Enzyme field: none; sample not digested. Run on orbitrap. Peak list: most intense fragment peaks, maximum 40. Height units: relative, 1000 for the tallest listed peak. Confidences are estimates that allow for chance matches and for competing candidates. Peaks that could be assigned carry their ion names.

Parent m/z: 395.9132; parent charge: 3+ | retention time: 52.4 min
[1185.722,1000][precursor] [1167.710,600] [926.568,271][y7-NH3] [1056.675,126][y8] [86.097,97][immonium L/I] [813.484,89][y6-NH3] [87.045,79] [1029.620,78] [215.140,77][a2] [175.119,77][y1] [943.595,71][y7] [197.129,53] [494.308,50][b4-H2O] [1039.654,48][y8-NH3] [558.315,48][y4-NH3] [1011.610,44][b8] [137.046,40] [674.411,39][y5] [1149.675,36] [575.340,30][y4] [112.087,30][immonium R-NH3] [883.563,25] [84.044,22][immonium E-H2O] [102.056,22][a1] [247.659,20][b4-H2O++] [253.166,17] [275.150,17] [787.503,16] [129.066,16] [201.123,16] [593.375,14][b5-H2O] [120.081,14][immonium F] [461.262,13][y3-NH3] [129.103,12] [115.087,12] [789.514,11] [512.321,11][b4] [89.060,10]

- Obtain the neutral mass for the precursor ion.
  1184.718 Da, where the mass equals 3 times (m/z − 1.00728).

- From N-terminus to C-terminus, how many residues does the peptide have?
  A total of 9 residues.

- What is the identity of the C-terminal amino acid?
  R = arginine.

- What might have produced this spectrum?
  EILRVPFRR
Certainty: firm, 99%